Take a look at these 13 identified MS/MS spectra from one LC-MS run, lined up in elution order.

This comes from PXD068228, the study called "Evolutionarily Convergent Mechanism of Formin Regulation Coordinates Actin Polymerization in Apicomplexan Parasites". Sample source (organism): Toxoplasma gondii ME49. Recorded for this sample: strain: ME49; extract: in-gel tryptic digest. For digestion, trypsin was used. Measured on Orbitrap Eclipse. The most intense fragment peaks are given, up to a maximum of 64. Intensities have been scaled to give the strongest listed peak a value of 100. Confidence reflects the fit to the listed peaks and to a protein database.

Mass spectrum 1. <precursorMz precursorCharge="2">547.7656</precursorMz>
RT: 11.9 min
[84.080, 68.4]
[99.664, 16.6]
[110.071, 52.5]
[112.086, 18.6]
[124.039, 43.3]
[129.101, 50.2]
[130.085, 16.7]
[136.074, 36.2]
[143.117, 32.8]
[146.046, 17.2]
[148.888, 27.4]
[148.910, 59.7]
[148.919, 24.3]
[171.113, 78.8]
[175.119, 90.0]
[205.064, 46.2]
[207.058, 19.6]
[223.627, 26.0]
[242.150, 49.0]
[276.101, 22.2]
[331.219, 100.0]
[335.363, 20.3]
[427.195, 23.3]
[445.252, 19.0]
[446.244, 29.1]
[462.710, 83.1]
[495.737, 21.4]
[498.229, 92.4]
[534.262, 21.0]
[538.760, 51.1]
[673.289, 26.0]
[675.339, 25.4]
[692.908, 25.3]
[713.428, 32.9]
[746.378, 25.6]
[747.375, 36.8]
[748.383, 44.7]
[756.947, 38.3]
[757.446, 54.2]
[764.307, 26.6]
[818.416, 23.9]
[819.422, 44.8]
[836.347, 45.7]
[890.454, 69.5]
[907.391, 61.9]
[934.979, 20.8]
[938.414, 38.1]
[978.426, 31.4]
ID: VAAYEDDRR
Probability correct: 0.99
Elemental formula: C45H71N15O17; Precursor mass error: +1.3 ppm; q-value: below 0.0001; Residues whose order the peaks leave open: Y4-E5
Peak assignments:
- 175.119: y1
- 331.219: y2
- 446.244: y3
- 427.195: y6^2+
- 462.710: y7^2+
- 498.229: y8^2+
- 171.113: b2
- 242.150: b3
- 534.262: b5
- 764.307: b7
- 673.289: y5-NH3
- 836.347: y6-NH3
- 907.391: y7-NH3
- 978.426: y8-NH3
- 143.117: a2
- 538.760: precursor-H2O^2+
- 112.086: imm R-NH3
- 136.074: imm Y

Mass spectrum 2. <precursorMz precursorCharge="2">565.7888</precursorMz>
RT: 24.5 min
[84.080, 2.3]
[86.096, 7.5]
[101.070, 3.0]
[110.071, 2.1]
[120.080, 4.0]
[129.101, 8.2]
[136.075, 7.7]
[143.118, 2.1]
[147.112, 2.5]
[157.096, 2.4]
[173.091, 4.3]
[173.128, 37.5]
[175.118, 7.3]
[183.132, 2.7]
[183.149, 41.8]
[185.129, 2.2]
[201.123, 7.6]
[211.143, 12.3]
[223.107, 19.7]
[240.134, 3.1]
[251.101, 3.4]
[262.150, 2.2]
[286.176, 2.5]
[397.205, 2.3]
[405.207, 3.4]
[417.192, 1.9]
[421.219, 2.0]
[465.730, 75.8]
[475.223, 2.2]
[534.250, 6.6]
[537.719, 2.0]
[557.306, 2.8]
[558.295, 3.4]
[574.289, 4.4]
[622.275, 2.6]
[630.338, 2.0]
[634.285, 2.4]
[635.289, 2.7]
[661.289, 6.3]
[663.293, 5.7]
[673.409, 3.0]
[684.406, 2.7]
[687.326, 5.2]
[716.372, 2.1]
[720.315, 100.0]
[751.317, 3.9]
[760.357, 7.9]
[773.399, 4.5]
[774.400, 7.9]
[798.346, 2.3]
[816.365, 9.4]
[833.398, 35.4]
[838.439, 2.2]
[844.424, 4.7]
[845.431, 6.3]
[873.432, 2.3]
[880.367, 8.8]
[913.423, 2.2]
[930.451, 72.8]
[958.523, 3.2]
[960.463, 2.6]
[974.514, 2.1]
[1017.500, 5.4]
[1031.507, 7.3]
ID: TVPIGEETER
Probability correct: 0.99
Elemental formula: C47H79N13O19; Precursor mass error: +1.4 ppm; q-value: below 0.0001; Residues whose order the peaks leave open: T1-V2, T8-E9
Peak assignments:
- 175.118: y1
- 405.207: y3
- 534.250: y4
- 663.293: y5
- 720.315: y6
- 833.398: y7
- 930.451: y8
- 465.730: y8^2+
- 201.123: b2
- 816.365: y7-NH3
- 913.423: y8-NH3
- 173.128: a2
- 183.149: internal PI-CO
- 211.143: internal PI
- 397.205: internal PIGE
- 86.096: imm L/I

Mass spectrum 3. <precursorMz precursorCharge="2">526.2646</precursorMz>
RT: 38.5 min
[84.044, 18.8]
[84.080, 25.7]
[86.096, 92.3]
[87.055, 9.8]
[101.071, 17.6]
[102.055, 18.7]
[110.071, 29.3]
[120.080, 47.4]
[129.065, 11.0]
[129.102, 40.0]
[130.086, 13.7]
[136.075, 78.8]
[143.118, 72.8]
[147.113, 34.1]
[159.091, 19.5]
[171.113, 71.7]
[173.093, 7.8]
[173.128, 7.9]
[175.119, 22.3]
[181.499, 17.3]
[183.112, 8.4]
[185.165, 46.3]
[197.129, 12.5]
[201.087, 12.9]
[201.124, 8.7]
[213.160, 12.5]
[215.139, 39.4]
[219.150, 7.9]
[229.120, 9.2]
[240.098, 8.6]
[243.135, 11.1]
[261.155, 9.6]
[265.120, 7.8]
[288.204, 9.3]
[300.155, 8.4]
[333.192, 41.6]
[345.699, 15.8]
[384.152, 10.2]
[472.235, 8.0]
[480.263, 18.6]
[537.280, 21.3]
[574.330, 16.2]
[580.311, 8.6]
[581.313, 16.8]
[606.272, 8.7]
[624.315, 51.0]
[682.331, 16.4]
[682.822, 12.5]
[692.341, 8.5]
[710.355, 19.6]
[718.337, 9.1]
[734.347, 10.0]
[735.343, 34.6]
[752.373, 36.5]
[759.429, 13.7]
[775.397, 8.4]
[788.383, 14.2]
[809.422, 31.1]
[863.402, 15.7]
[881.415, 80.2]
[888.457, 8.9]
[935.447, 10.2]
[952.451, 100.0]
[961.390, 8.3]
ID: VAEQSGFWK
Probability correct: 0.99
Elemental formula: C49H70N12O14; Precursor mass error: +1.1 ppm; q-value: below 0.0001; Residues whose order the peaks leave open: none
Peak assignments:
- 147.113: y1
- 333.192: y2
- 480.263: y3
- 537.280: y4
- 624.315: y5
- 752.373: y6
- 881.415: y7
- 952.451: y8
- 171.113: b2
- 300.155: b3
- 129.102: y1-H2O
- 130.086: y1-NH3
- 735.343: y6-NH3
- 863.402: y7-H2O
- 143.118: a2
- 173.093: internal AE-CO
- 201.087: internal AE
- 84.044: imm E-H2O
- 84.080: imm K-NH3
- 101.071: imm Q
- 102.055: imm E
- 120.080: imm F
- 159.091: imm W

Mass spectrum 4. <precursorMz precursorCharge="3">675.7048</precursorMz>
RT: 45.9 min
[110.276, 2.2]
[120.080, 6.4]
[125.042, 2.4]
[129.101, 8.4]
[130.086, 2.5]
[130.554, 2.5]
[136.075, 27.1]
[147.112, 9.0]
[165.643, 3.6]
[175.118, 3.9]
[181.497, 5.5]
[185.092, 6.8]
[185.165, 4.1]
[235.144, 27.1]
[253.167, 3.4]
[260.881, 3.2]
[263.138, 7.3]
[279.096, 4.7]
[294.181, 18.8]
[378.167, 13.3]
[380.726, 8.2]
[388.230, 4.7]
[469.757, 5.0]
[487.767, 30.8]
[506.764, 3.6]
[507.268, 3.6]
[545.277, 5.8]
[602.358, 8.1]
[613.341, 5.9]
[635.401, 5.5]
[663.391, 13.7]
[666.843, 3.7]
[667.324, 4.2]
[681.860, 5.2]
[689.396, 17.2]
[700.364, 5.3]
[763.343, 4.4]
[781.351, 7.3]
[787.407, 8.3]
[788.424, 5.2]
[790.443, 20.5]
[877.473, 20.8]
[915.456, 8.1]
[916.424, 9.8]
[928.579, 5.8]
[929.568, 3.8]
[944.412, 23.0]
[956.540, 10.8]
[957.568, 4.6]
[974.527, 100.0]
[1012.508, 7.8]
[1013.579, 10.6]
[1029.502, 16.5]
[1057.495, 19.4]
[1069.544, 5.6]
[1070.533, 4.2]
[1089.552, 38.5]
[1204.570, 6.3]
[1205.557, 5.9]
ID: LRPPAGAPPVGPGASSGANPVR
Probability correct: 0.90
Elemental formula: C88H145N29O26; Precursor mass error: +0.5 ppm; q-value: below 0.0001; Residues whose order the peaks leave open: L1-A7, P9-V10, G13-A14, G17-V21
Peak assignments:
- 175.118: y1
- 613.341: y6
- 700.364: y7
- 787.407: y8
- 915.456: y10
- 1012.508: y11
- 506.764: y11^2+
- 1069.544: y12
- 681.860: y15^2+
- 663.391: b7
- 380.726: b8^2+
- 1013.579: b11
- 253.167: b2-NH3
- 635.401: a7
- 507.268: y11^2+ isotope

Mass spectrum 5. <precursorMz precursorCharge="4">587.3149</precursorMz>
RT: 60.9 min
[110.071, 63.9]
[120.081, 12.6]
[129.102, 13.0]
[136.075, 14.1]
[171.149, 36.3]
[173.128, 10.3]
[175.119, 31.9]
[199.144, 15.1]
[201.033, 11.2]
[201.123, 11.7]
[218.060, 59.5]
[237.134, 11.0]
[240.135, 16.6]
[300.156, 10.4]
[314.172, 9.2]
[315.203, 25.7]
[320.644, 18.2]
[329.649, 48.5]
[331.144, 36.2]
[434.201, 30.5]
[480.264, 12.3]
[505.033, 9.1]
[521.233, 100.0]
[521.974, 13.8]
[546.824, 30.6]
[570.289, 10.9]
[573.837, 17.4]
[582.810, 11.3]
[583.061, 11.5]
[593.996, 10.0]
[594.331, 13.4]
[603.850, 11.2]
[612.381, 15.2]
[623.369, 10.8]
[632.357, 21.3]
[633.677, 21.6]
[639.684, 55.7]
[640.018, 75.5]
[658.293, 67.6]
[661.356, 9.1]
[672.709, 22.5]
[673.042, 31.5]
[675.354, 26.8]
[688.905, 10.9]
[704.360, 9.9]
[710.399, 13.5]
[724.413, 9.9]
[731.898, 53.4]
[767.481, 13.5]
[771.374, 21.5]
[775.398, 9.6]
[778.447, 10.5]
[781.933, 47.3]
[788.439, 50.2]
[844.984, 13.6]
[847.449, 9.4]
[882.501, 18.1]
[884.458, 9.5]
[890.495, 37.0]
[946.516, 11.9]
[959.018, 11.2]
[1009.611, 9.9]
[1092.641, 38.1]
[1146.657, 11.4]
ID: GC[Carbamidomethyl]LVHSELRPSIILIHSGSDR
Probability correct: 0.99
Elemental formula: C100H168N32O31S; Precursor mass error: +1.3 ppm; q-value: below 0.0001; Residues whose order the peaks leave open: G1-C2, S6-E7, L8-I12, G18-D20
Peak assignments:
- 175.119: y1
- 434.201: y4
- 521.233: y5
- 658.293: y6
- 329.649: y6^2+
- 771.374: y7
- 884.458: y8
- 521.974: y14^3+
- 890.495: y16^2+
- 593.996: y16^3+
- 959.018: y17^2+
- 639.684: y17^3+
- 672.709: y18^3+
- 710.399: y19^3+
- 218.060: b2
- 331.144: b3
- 675.354: b12^2+
- 731.898: b13^2+
- 788.439: b14^2+
- 844.984: b15^2+
- 320.644: y6-H2O^2+
- 582.810: precursor-H2O^4+
- 583.061: precursor-NH3^4+
- 173.128: internal SI-CO
- 201.123: internal SI
- 237.134: internal VH
- 110.071: imm H
- 594.331: y16^3+ isotope
- 640.018: y17^3+ isotope
- 673.042: y18^3+ isotope
Probably mixed in: VVDALGNPIDGKGPIPAK, charge 3, m/z 587.67; its peaks: b2 199.144, b3 314.172, y3 315.203, y8 767.481, y9 882.501, y11 1092.641

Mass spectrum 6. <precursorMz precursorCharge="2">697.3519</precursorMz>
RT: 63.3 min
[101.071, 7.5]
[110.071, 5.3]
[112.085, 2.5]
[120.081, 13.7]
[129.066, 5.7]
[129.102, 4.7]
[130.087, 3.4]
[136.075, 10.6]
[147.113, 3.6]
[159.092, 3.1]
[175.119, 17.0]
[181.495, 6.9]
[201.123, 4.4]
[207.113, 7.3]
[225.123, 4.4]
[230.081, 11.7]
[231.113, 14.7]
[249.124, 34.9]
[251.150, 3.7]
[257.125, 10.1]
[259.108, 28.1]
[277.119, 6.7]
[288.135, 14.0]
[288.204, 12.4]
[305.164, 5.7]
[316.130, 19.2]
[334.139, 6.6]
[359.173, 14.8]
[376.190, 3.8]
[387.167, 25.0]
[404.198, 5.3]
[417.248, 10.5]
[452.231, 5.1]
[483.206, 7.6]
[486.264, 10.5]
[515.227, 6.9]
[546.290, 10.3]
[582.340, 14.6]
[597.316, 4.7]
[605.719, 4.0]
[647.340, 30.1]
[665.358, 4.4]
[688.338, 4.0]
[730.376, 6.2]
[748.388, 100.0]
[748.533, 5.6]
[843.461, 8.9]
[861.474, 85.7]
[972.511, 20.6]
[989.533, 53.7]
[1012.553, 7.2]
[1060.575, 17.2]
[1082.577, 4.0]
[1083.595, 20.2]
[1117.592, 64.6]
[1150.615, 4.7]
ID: EFGAQLTTEELR
Probability correct: 0.99
Elemental formula: C60H96N16O22; Precursor mass error: +0.5 ppm; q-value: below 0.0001; Residues whose order the peaks leave open: E1-F2
Peak assignments:
- 175.119: y1
- 288.204: y2
- 417.248: y3
- 546.290: y4
- 647.340: y5
- 748.388: y6
- 861.474: y7
- 989.533: y8
- 1060.575: y9
- 1117.592: y10
- 277.119: b2
- 334.139: b3
- 730.376: y6-H2O
- 843.461: y7-H2O
- 972.511: y8-NH3
- 486.264: y8-H2O^2+
- 259.108: b2-H2O
- 316.130: b3-H2O
- 387.167: b4-H2O
- 515.227: b5-H2O
- 249.124: a2
- 129.066: internal GA
- 257.125: internal GAQ
- 404.198: internal FGAQ
- 101.071: imm Q
- 120.081: imm F

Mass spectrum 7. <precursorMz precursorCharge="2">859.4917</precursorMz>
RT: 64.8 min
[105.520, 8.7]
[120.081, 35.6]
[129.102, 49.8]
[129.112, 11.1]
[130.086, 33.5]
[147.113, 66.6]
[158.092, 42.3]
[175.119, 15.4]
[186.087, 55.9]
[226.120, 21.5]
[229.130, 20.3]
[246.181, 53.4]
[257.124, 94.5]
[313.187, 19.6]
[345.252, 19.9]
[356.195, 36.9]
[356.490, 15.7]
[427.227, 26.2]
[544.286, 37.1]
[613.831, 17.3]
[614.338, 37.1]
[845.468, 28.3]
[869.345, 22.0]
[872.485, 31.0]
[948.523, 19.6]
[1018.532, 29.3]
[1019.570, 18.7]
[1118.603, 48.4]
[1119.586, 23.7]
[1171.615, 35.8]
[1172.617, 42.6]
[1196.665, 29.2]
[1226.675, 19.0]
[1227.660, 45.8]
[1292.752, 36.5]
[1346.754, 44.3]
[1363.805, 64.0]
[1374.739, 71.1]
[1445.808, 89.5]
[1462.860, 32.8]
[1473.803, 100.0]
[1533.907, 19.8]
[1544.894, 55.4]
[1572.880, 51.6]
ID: NAAVAVYRPVNAFVVK
Probability correct: 0.99
Elemental formula: C80H128N22O20; Precursor mass error: +0.8 ppm; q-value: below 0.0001; Residues whose order the peaks leave open: N1-A2, V6-R8, P9-A12
Peak assignments:
- 147.113: y1
- 246.181: y2
- 345.252: y3
- 186.087: b2
- 257.124: b3
- 356.195: b4
- 427.227: b5
- 845.468: b8
- 1226.675: b12
- 613.831: b12^2+
- 129.102: y1-H2O
- 130.086: y1-NH3
- 158.092: a2
- 229.130: a3
- 313.187: internal AAVA
- 120.081: imm F
- 129.112: imm R

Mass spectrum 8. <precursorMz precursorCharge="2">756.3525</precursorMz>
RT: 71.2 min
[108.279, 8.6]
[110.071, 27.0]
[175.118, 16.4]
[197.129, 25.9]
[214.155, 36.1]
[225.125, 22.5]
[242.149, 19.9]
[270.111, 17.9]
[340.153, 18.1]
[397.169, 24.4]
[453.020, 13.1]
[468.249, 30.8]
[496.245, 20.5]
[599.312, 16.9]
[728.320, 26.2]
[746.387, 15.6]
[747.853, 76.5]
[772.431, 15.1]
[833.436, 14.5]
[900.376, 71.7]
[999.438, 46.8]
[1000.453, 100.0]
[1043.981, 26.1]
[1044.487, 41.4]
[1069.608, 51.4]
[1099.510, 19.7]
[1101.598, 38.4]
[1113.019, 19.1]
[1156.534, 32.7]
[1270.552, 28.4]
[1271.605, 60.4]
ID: QLDGVVGDMQMYR
Probability correct: 0.90
Elemental formula: C63H102N18O21S2; Precursor mass error: -0.3 ppm; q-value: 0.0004; Residues whose order the peaks leave open: Q1-L2, D3-V5, G7-D8, M9-Y12
Peak assignments:
- 175.118: y1
- 728.320: y5
- 900.376: y7
- 999.438: y8
- 1270.552: y11
- 242.149: b2
- 225.125: b2-NH3
- 340.153: b3-NH3
- 397.169: b4-NH3
- 214.155: a2

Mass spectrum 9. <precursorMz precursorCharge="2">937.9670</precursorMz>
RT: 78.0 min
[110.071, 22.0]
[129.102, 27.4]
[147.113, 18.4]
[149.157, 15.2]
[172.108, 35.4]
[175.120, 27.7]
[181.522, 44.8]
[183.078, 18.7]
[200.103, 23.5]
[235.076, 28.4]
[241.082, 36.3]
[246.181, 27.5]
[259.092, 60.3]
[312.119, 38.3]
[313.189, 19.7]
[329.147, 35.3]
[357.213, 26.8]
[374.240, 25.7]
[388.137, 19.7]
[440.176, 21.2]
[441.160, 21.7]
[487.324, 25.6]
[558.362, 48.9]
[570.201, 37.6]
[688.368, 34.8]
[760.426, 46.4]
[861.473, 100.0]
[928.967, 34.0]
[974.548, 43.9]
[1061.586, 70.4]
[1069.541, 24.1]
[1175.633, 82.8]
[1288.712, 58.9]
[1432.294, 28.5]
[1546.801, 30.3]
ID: QAEEELNSLTSDALQVK
Probability correct: 0.99
Elemental formula: C78H131N21O32; Precursor mass error: -4.0 ppm; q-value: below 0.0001; Residues whose order the peaks leave open: Q1-A2, S11-D12
Peak assignments:
- 147.113: y1
- 246.181: y2
- 374.240: y3
- 487.324: y4
- 558.362: y5
- 760.426: y7
- 861.473: y8
- 974.548: y9
- 1061.586: y10
- 1175.633: y11
- 1288.712: y12
- 1546.801: y14
- 200.103: b2
- 329.147: b3
- 129.102: y1-H2O
- 357.213: y3-NH3
- 183.078: b2-NH3
- 312.119: b3-NH3
- 440.176: b4-H2O
- 441.160: b4-NH3
- 570.201: b5-NH3
- 172.108: a2
- 928.967: precursor-H2O^2+
- 241.082: internal EE-H2O
- 259.092: internal EE
- 313.189: internal ALQ
- 388.137: internal EEE

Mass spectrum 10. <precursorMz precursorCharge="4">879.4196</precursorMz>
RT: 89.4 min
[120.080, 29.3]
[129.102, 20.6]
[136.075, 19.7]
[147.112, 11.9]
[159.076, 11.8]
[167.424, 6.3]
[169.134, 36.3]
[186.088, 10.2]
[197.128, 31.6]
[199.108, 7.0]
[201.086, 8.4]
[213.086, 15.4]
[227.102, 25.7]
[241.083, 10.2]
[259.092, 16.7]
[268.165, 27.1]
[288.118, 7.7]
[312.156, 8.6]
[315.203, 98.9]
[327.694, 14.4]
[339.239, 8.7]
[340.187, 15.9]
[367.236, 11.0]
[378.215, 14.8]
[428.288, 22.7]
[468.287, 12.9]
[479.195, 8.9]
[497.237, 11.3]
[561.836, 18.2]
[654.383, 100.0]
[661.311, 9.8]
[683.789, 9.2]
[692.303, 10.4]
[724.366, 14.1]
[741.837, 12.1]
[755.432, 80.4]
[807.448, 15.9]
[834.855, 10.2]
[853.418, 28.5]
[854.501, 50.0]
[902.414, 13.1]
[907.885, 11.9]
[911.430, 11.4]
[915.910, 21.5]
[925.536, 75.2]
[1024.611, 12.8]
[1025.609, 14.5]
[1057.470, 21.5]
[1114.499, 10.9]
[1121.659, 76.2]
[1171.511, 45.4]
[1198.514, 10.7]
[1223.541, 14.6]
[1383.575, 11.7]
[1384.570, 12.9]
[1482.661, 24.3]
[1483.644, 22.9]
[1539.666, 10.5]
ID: KFFETAEGM[Oxidation]NPDVGQYFSAEEPVAVTPEIPAK
Probability correct: 0.90
Elemental formula: C159H236N36O52S; Precursor mass error: -4.5 ppm; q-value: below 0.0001; Residues whose order the peaks leave open: K1-A6, G8-M9, P11-D12, Q15-Y16, F17-E21, P27-E28, P30-A31
Peak assignments:
- 147.112: y1
- 315.203: y3
- 428.288: y4
- 654.383: y6
- 327.694: y6^2+
- 755.432: y7
- 378.215: y7^2+
- 854.501: y8
- 925.536: y9
- 1024.611: y10
- 1121.659: y11
- 724.366: b6
- 853.418: b7
- 1057.470: b9
- 1171.511: b10
- 1383.575: b12
- 692.303: b12^2+
- 1482.661: b13
- 741.837: b13^2+
- 1539.666: b14
- 915.910: b16^2+
- 129.102: y1-H2O
- 683.789: b12-NH3^2+
- 159.076: internal SA
- 169.134: internal PV-CO
- 186.088: internal GQ
- 197.128: internal PV
- 199.108: internal TP
- 201.086: internal AE
- 213.086: internal PD
- 227.102: internal EP
- 241.083: internal EE-H2O
- 259.092: internal EE
- 268.165: internal PVA
- 288.118: internal SAE
- 312.156: internal PDV
- 340.187: internal PEI
- 367.236: internal PVAV
- 497.237: internal PDVGQ
- 120.080: imm F
- 136.075: imm Y
- 1025.609: y10 isotope
- 1384.570: b12 isotope

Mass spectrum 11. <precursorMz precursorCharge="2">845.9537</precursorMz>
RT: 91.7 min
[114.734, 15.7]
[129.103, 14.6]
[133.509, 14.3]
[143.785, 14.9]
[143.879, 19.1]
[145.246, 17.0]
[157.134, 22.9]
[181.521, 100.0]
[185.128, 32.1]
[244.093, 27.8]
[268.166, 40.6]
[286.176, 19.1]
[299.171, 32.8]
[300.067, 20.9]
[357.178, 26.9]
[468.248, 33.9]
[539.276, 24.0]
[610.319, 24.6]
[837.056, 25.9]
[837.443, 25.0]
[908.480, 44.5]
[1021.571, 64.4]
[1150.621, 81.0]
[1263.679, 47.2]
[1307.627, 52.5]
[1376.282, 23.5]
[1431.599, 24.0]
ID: ALNELELANLAAAYSK
Probability correct: 0.99
Elemental formula: C75H123N19O25; Precursor mass error: -0.5 ppm; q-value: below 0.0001; Residues whose order the peaks leave open: A1-L2, N9-L10, A13-K16
Peak assignments:
- 468.248: y4
- 539.276: y5
- 610.319: y6
- 837.443: y8
- 908.480: y9
- 1021.571: y10
- 1150.621: y11
- 1263.679: y12
- 185.128: b2
- 299.171: b3
- 129.103: y1-H2O
- 157.134: a2
- 244.093: internal NE
- 357.178: internal LNE

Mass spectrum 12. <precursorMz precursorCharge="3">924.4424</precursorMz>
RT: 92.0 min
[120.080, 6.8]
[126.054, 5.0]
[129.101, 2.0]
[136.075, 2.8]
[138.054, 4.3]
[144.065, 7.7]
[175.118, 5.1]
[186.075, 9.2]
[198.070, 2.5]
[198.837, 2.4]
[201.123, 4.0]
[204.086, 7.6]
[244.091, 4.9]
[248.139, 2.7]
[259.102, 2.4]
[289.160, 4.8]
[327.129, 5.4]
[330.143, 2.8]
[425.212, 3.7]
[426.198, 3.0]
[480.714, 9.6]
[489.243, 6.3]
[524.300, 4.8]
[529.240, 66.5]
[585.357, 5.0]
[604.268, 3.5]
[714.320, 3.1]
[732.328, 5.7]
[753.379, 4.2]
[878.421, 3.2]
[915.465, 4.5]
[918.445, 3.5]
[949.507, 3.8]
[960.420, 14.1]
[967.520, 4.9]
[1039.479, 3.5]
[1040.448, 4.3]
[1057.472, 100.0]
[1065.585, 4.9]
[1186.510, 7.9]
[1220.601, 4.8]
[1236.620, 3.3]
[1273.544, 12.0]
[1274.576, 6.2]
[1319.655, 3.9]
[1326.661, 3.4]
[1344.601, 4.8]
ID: ANGSIVDLLTVNETASEPPMQDAENR
Probability correct: 0.90
Elemental formula: C114H187N33O45S; Precursor mass error: -0.9 ppm; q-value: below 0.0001; Residues whose order the peaks leave open: A1-S4, I5-T14, P19-M20, A23-E24
Peak assignments:
- 175.118: y1
- 289.160: y2
- 489.243: y4
- 604.268: y5
- 732.328: y6
- 960.420: y8
- 480.714: y8^2+
- 1057.472: y9
- 529.240: y9^2+
- 1186.510: y10
- 1273.544: y11
- 1344.601: y12
- 330.143: b4
- 714.320: y6-H2O
- 1040.448: y9-NH3
- 425.212: b5-H2O
- 426.198: b5-NH3
- 753.379: b8-NH3
- 967.520: b10-NH3
- 1065.585: b11-H2O
- 918.445: precursor-H2O^3+
- 201.123: internal SI
- 244.091: internal NE
- 259.102: internal NGS

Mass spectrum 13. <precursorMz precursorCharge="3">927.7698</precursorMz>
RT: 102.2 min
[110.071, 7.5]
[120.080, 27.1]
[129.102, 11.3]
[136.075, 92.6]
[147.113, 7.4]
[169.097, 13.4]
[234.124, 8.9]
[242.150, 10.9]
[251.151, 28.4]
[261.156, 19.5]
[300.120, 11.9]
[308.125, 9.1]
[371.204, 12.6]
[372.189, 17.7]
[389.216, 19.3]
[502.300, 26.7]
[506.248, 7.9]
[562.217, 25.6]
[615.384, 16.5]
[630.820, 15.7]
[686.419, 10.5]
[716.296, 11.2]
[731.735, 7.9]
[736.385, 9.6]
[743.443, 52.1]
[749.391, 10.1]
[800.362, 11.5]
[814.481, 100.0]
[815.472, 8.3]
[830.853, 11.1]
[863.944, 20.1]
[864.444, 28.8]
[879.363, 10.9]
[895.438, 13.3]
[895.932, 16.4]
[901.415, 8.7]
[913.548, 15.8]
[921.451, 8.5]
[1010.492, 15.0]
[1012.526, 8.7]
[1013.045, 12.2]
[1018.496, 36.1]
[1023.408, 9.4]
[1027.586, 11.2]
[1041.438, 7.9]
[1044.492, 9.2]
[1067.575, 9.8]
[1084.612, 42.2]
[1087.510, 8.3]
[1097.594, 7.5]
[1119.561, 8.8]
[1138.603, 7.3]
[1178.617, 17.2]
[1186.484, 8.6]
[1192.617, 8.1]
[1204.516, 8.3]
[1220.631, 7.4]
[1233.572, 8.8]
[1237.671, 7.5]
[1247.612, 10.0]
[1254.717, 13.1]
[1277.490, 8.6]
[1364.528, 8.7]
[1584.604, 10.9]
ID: SGYPSDFDATYC[Carbamidomethyl]YGLGNVAGALIQNK
Probability correct: 0.99
Elemental formula: C123H181N31O41S; Precursor mass error: +4.4 ppm; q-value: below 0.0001; Residues whose order the peaks leave open: S1-Y3, P4-Y13
Peak assignments:
- 147.113: y1
- 261.156: y2
- 389.216: y3
- 502.300: y4
- 615.384: y5
- 686.419: y6
- 743.443: y7
- 814.481: y8
- 913.548: y9
- 1027.586: y10
- 1084.612: y11
- 1254.717: y13
- 308.125: b3
- 1584.604: b14
- 129.102: y1-H2O
- 371.204: y3-H2O
- 372.189: y3-NH3
- 1023.408: b10-H2O
- 242.150: internal IQ
- 300.120: internal PSD
- 562.217: internal PSDFD
- 120.080: imm F
- 136.075: imm Y